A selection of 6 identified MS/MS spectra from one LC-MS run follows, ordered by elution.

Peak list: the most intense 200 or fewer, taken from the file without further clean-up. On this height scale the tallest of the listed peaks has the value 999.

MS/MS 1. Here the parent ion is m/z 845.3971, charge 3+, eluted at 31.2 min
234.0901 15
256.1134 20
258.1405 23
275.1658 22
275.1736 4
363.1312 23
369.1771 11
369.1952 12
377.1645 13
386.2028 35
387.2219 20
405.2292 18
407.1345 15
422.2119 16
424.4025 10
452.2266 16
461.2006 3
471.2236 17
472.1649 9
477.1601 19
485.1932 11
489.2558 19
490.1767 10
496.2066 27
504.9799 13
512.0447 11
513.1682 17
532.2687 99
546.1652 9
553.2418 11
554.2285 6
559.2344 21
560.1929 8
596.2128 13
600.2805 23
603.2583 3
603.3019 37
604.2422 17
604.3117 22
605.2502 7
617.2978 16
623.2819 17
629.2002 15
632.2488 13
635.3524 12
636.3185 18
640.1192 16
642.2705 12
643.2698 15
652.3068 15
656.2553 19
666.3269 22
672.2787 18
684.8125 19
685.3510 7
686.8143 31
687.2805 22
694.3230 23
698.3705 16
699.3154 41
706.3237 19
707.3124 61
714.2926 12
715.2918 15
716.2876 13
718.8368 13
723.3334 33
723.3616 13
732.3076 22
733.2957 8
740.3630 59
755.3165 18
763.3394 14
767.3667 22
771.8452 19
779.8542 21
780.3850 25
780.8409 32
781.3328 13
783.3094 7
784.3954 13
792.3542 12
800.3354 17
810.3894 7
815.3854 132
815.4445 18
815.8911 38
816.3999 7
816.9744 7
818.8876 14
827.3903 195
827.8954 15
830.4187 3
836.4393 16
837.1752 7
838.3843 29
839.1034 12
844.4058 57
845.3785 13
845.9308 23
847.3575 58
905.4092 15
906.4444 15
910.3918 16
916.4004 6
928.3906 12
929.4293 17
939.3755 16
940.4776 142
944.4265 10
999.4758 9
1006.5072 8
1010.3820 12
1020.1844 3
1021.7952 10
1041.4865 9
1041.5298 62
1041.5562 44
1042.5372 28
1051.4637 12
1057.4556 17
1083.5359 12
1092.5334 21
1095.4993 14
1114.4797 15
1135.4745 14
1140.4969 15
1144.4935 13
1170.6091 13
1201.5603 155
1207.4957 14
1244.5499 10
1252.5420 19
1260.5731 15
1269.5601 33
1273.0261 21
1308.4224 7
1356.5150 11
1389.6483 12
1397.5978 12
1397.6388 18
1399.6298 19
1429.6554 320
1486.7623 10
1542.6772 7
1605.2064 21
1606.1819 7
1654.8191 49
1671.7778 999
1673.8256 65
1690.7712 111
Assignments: 827.39 y7, 1201.56 y10, 940.48 y8, 815.39 y13++, 1690.77 b16-NH3, 532.27 y4, 1041.53 y9, 740.36 y6, 815.89 y13++ isotope, 603.30 y5, 386.20 y3-NH3, 723.33 y6-NH3, 1042.54 y9 isotope, 258.14 y2-NH3, 694.32 y11++, 275.17 y2, 816.40 y13++ 2nd isotope
Call: AGNPPAPDGKIEWC[+57.0215]TISHAEQQK [90%]
Chemical formula: C109H168N32O36S
Calculated monoisotopic mass: 2533.2020 Da
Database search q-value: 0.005
Residues the ladder does not order: A1-K10, I11-E12, E20-Q21, Q22-K23

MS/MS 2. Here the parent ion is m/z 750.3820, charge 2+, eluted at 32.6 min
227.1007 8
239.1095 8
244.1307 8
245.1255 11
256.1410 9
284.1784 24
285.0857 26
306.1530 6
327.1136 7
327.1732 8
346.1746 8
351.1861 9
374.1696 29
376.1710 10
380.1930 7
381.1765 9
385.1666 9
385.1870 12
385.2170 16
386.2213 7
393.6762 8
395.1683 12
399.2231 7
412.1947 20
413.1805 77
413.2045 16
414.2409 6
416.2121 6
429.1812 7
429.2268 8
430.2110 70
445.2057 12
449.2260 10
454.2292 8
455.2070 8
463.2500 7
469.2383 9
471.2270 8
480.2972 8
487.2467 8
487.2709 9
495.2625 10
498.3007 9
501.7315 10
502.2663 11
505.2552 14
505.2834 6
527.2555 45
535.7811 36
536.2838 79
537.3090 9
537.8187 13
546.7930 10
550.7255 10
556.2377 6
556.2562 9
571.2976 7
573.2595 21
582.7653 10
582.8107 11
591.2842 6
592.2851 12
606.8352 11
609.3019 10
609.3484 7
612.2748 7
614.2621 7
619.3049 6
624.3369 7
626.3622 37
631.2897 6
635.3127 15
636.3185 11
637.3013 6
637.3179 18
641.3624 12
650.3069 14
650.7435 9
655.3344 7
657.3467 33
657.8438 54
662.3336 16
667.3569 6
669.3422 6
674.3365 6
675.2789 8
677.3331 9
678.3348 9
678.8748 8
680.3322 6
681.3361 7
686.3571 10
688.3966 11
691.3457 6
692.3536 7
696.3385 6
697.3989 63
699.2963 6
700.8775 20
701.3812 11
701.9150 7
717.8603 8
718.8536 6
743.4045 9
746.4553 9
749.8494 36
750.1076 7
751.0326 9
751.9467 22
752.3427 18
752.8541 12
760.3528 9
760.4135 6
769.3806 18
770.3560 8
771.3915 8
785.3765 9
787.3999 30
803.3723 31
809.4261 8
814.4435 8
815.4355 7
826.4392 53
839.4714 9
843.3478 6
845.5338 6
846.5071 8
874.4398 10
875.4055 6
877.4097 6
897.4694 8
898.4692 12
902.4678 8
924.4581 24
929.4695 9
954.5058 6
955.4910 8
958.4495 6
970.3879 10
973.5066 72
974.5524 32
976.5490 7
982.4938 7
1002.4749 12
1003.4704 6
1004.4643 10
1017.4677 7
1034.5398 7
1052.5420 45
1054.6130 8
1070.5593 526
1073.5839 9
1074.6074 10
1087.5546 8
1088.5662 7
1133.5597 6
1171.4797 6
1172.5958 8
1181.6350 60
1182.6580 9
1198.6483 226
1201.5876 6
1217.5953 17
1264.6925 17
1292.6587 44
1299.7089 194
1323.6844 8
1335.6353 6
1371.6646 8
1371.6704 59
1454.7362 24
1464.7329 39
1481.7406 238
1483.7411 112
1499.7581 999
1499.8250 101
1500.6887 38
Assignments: 1499.76 prec, 1070.56 y9, 1198.65 y10, 413.18 b3-NH3, 973.51 y8, 430.21 b3, 697.40 y6, 1181.64 y10-NH3, 826.44 y7, 527.26 b4, 1052.54 y9-H2O, 626.36 y5, 535.78 y9++, 657.35 y11++, 803.37 b6, 374.17 int(PFE), 412.19 b3-H2O, 385.22 y3, 1002.47 b8, 445.21 int(PFEA), 502.27 int(KPFE), 501.73 b8++, 498.30 y4, 677.33 b11++, 809.43 y7-NH3, 393.68 b6-NH3++, 480.30 y4-H2O, 955.49 y8-H2O, 386.22 y3 isotope, 674.34 b5, 1335.64 b11-H2O, 1003.47 b8 isotope
Call: WDKPFEAQLTHK [99%]
Chemical formula: C70H102N18O19
Calculated monoisotopic mass: 1498.7569 Da
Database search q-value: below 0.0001
Residues the ladder does not order: T10-H11

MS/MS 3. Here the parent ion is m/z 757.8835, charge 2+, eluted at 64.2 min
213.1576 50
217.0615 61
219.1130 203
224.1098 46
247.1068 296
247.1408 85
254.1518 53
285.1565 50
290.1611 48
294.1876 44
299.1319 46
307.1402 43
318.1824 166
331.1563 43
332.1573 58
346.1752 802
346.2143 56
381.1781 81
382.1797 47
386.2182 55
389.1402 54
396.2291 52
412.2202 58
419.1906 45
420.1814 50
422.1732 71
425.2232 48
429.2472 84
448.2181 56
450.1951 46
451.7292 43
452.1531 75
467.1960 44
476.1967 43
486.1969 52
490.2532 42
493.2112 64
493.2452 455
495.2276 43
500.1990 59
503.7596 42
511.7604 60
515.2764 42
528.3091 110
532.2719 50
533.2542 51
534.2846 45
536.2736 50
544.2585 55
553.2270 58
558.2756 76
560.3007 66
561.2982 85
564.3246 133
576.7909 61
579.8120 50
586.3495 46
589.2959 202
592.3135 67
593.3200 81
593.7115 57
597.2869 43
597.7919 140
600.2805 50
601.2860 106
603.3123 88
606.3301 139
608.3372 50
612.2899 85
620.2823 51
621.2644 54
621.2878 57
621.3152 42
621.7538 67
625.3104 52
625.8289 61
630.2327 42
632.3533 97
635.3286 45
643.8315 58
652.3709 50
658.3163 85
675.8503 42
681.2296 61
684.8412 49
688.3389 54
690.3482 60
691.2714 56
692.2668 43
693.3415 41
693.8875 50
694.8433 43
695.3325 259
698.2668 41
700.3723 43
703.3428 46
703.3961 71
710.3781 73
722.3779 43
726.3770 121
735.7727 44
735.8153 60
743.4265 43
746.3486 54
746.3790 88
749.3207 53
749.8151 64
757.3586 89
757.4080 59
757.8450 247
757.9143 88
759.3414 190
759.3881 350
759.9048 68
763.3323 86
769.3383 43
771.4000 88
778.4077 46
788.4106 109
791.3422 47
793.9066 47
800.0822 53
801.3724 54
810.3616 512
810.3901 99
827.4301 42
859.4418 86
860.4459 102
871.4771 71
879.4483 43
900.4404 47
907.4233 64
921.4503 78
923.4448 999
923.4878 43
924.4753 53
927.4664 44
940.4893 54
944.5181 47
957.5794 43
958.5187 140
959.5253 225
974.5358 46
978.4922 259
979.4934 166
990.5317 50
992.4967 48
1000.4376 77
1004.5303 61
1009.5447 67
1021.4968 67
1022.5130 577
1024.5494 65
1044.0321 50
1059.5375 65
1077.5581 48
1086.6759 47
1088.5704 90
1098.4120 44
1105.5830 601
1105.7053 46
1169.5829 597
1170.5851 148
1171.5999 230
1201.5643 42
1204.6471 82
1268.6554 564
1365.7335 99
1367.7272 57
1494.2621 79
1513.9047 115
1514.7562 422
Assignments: 923.44 y8, 346.18 b3, 1105.58 y10-CH4SO, 1169.58 y10, 1022.51 y9, 1268.66 y11, 810.36 y7, 493.25 b4, 1514.76 prec, 247.11 b2, 695.33 y6, 219.11 a2, 318.18 a3, 1170.59 y10 isotope, 958.52 y9-CH4SO, 859.44 y8-CH4SO, 247.14 int(VF), 429.25 b4-CH4SO, 1204.65 y11-CH4SO, 381.18 y3, 592.31 b5, 1021.50 b9, 625.83 y11-H2O++, 511.76 y9++, 1367.73 y12, 213.16 int(VI), 675.85 y12-NH3++
Call: M[+15.9949]VVFVIDNSLSM[+15.9949]K [99%]
Chemical formula: C66H111N15O21S2
Calculated monoisotopic mass: 1513.7520 Da
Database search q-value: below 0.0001
Protein: Inter-alpha-trypsin inhibitor heavy chain H3 (LOC122138862, A0A9R0A8N9)
Residues the ladder does not order: N8-S9, S11-K13

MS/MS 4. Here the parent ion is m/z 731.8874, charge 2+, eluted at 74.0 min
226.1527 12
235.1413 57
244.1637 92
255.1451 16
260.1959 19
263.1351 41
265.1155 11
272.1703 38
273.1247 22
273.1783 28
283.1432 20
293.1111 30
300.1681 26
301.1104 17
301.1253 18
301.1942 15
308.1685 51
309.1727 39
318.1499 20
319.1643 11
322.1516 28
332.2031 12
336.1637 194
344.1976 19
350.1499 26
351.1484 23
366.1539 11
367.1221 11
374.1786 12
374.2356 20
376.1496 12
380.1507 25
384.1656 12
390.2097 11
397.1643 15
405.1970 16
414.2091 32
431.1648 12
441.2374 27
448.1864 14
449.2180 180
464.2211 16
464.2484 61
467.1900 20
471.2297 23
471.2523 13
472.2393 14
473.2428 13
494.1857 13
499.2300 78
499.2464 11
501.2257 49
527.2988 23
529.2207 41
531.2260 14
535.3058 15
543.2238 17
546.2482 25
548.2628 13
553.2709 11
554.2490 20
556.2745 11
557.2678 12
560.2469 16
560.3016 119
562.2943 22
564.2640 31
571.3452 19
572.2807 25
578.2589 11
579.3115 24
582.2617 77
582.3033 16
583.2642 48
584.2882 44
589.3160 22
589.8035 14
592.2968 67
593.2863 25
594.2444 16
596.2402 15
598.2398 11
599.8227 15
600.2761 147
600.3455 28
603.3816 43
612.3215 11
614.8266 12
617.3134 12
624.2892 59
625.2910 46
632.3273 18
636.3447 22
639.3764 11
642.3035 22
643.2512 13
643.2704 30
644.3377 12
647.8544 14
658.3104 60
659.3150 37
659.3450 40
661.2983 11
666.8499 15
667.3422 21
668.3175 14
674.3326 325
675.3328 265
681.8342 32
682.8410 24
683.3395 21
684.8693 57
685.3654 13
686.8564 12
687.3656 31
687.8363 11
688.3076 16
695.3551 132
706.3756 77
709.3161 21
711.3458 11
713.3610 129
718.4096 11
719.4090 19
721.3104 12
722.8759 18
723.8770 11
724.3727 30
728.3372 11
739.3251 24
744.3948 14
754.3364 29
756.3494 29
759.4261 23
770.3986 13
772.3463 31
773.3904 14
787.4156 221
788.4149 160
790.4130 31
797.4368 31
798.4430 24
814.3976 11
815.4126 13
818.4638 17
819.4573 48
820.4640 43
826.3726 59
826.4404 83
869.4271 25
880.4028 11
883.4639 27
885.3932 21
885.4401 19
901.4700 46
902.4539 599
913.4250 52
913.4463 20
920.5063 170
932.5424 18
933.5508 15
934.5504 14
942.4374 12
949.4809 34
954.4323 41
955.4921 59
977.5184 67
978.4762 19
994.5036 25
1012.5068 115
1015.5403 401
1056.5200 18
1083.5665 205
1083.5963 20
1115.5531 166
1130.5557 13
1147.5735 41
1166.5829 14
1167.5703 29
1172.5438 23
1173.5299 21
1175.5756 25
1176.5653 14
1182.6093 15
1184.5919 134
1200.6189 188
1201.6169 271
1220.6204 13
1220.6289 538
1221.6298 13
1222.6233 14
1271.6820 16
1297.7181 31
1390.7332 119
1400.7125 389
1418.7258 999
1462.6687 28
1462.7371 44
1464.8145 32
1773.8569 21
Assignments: 674.33 y6, 1201.62 y10 isotope, 675.33 y6 isotope, 787.42 y7, 1200.62 y10, 449.22 b3, 788.41 y7 isotope, 560.30 y5, 592.30 y10-NH3++, 235.14 a2, 901.47 y8, 263.14 b2, 883.46 y8-H2O, 562.29 b4, 374.24 y3, 260.20 y2, 885.44 b7-H2O, 722.88 prec-H2O++, 1182.61 y10-H2O, 472.24 y4-NH3, 471.25 y4-H2O, 770.40 y7-NH3
Call: VYWINLNADNIK [90%]
Chemical formula: C68H103N17O19
Calculated monoisotopic mass: 1461.7616 Da
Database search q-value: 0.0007
Residues the ladder does not order: V1-Y2, A8-D9, I11-K12

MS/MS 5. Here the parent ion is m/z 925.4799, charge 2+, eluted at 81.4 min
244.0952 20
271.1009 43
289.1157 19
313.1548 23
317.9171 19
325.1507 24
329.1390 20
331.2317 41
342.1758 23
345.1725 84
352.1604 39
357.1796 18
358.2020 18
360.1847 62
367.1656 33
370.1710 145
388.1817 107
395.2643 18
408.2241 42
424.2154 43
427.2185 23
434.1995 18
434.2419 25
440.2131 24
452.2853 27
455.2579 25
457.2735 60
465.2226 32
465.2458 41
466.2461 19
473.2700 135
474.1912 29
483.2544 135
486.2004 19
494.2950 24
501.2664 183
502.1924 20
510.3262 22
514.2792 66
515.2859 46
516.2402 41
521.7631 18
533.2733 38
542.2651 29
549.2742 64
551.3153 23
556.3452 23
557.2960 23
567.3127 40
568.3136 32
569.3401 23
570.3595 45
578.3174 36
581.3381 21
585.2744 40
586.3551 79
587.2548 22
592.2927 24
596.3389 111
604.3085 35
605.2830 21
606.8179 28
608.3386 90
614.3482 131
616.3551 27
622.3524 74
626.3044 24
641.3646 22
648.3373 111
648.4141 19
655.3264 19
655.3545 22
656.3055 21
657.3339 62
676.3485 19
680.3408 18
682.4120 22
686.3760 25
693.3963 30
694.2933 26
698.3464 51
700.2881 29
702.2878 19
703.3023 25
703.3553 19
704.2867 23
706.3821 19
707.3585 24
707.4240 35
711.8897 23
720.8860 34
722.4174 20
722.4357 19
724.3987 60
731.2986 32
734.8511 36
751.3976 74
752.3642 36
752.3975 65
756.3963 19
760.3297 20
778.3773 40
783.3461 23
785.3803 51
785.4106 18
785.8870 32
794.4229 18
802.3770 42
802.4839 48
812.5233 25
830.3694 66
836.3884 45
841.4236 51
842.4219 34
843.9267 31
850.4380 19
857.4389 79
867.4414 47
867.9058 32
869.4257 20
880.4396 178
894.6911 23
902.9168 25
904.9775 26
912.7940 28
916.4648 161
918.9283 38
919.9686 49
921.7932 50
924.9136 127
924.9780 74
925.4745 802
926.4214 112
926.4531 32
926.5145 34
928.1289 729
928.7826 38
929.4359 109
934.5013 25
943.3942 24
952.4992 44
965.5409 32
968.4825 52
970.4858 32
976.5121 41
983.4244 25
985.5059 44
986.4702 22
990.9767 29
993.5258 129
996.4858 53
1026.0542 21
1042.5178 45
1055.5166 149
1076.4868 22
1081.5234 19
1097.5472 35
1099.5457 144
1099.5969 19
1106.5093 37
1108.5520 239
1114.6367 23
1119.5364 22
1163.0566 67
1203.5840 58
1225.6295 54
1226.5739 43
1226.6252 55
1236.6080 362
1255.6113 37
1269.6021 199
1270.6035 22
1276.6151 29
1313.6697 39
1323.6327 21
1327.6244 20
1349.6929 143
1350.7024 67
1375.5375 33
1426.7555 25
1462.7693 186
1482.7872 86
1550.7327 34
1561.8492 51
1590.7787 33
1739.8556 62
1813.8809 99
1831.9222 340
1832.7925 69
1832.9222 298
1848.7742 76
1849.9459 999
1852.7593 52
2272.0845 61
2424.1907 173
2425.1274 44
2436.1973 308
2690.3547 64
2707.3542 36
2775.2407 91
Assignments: 1849.95 prec, 925.47 prec++, 1236.61 y10, 1108.55 y9, 1462.77 y12, 501.27 b6, 880.44 y7, 916.46 prec-H2O++, 370.17 b5-H2O, 1099.55 b11, 1349.69 y11, 473.27 a6, 483.25 b6-H2O, 614.35 b7, 993.53 y8, 596.34 b7-H2O, 388.18 b5, 586.36 a7, 857.44 b9, 622.35 y5, 751.40 y6, 1350.70 y11 isotope, 752.40 y6 isotope, 360.18 a5, 724.40 b8-H2O, 1561.85 y13, 952.50 b10-H2O, 271.10 b4-H2O, 976.51 y8-NH3, 331.23 y3, 1590.78 b15, 494.30 y4, 289.12 b4
Call: GSGSVLLQDLEEQYAIK [99%]
Chemical formula: C81H132N20O29
Calculated monoisotopic mass: 1848.9469 Da
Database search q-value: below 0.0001
Protein: Apolipoprotein B-100-like (LOC109112646, A0A9R0BGJ3)
Residues the ladder does not order: G1-S4, I16-K17

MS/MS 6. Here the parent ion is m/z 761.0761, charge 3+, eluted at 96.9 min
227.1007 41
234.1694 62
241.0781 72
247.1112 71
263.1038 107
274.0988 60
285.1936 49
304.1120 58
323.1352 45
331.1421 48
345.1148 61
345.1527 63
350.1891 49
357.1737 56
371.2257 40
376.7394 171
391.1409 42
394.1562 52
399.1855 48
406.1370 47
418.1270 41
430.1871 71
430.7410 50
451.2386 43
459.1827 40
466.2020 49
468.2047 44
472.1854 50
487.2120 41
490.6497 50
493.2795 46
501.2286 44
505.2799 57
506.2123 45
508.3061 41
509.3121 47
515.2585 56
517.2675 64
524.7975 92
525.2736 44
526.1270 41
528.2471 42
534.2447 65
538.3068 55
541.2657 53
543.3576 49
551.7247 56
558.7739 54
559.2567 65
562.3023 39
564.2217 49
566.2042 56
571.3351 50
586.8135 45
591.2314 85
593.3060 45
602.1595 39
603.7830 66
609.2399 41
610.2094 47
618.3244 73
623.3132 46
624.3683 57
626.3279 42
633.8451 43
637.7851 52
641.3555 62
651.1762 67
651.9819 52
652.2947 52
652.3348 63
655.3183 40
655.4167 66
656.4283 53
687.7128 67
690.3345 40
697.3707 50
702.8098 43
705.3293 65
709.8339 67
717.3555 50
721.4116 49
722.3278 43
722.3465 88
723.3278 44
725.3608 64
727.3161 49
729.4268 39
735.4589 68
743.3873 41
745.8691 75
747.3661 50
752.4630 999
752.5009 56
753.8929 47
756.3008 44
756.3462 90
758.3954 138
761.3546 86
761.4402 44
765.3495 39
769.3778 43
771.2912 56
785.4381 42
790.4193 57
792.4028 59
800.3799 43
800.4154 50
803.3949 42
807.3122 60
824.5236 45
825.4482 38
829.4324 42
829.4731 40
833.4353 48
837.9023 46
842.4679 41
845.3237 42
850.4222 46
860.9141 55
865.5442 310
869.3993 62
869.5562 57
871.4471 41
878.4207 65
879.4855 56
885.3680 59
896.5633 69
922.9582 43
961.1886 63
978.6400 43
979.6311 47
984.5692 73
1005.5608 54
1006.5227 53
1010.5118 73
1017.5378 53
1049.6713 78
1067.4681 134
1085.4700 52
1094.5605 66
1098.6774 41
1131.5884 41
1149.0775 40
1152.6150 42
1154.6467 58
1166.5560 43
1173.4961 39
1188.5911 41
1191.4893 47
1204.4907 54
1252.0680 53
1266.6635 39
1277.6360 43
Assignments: 752.46 y7, 865.54 y8, 376.74 y7++, 1067.47 b10-H2O, 722.35 b7, 1049.67 y10, 655.42 y6, 869.40 b8, 304.11 int(SSE), 1085.47 b10, 493.28 int(PLQGP), 978.64 y9
Call: IFSSESAFESFALIPLQGPLK [90%]
Chemical formula: C108H165N23O31
Calculated monoisotopic mass: 2280.2042 Da
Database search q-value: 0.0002
Residues the ladder does not order: I1-A7, E9-S10, L16-K21

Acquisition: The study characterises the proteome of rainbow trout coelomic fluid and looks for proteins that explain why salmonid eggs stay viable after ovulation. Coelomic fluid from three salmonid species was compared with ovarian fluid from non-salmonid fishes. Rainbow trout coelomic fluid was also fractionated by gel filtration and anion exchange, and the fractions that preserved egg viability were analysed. Enzyme used for proteolysis: trypsin. Spectra were acquired on timsTOF Pro.